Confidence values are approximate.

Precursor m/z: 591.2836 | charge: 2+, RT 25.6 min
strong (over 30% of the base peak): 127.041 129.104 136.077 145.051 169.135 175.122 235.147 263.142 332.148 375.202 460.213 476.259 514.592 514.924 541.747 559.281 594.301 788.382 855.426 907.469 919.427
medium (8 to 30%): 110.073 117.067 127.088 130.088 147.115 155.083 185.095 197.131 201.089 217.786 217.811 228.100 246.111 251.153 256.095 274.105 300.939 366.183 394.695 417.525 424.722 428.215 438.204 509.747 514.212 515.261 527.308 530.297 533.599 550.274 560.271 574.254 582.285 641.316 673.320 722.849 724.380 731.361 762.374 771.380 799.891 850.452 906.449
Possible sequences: {"VYMGHGVSGM[+15.9949]K": "firm, 99%"}
Mass error: +13.3 ppm; Explained intensity: 47%; Bonds covered: 7 of 10; Observed mass: 1180.553 Da; Residues the ladder does not order: G6-V7, S8-M10
Fragment ions: 110.073 -> imm. H, 129.104 -> y_1-H2O, 130.088 -> y_1-NH3, 136.077 -> imm. Y, 147.115 -> y_1, 235.147 -> a_2, 263.142 -> b_2, 366.183 -> y_7++, 394.695 -> y_8++, 428.215 -> y_9-CH4SO++, 438.204 -> y_4, 460.213 -> y_9++, 509.747 -> y_10-CH4SO++, 530.297 -> y_6-CH4SO, 541.747 -> y_10++, 559.281 -> p-CH4SO++, 594.301 -> y_6, 724.380 -> y_8-CH4SO, 731.361 -> y_7, 788.382 -> y_8, 855.426 -> y_9-CH4SO, 919.427 -> y_9

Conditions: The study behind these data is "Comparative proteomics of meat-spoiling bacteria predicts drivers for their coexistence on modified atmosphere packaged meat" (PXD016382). Sample details: material: bacterial cells; medium: meat simulation medium; time: exponential growth phase. Proteolysis: trypsin. The mass spectrometer used was Q Exactive HF-X, with HCD as the fragmentation method.